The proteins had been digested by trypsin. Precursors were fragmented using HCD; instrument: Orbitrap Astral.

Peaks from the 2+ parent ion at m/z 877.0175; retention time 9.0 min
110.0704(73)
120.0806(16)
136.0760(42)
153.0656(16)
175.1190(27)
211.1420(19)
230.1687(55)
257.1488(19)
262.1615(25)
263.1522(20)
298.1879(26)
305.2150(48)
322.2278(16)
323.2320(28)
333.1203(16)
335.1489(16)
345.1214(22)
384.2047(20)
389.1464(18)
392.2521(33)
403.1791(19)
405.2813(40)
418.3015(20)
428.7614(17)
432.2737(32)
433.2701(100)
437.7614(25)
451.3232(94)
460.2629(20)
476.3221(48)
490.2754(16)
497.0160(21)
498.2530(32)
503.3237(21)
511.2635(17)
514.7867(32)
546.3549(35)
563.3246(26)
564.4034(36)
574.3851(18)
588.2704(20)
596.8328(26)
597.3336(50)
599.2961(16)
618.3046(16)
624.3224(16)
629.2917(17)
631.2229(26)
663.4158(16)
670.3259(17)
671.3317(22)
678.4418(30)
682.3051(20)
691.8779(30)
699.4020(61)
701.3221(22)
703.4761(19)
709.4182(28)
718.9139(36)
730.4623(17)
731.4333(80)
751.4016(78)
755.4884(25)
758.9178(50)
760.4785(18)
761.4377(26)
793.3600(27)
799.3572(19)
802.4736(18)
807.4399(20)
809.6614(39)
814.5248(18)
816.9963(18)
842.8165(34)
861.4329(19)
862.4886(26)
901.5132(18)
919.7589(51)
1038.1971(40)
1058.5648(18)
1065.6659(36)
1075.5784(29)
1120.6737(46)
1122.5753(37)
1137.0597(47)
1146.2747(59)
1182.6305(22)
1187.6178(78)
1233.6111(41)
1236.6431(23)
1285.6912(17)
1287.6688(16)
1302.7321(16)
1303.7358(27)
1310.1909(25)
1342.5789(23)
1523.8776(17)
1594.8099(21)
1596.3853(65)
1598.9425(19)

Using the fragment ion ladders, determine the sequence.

At charge 2+, a precursor m/z of 877.0175 gives a neutral mass of 1752.020 Da.

y ions read from the C-terminal end; the starting point is water plus a proton (19.018):
y1 451.3232: +432.3054 = K(+304.21)
y2 564.4034: +113.0802 = L/I
y3 678.4418: +114.0384 = N
Final y -> MH+: 1074.59 = a gap that this step does not resolve

b series, N-terminal end first, starting from the mass of a proton (1.007):
b1 433.2701: +432.2628 = Q with the terminal +304.21
b2 546.3549: +113.0848 = L/I
b4 731.4333: +185.0784 = possibly A + N, or G + Q
b5 862.4886: +131.0553 = M
b(n) 1302.7321: +440.2435 = a gap that this step does not resolve
Difference between MH+ less water and the last b ion: 432.29 = K(+304.21)

From b 862.4886, y 678.4418 and the neutral mass: 213.10 = possibly G + R, or N + V

These singly charged ions give only part of the sequence: (tmtpro)-QL<185.0784>M<213.10>NLK(tmtpro). I and L are not distinguished.

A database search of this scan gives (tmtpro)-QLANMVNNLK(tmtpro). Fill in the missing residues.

185.0784 Da is AN, whose residues add up to 185.080.
213.10 Da is VN, whose residues add up to 213.111.
Peptide mass: 1752.021 Da (calculated).

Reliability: secure
Identified fragments: [(451.3232, "y1"), (564.4034, "y2"), (678.4418, "y3"), (433.2701, "b1"), (546.3549, "b2"), (731.4333, "b4"), (862.4886, "b5"), (1075.5784, "b7"), (1302.7321, "b9"), (437.7614, "y5-NH3^2+"), (1303.7358, "y9-NH3"), (1058.5648, "b7-NH3"), (1285.6912, "b9-NH3"), (405.2813, "a1"), (305.2150, "intact tag")]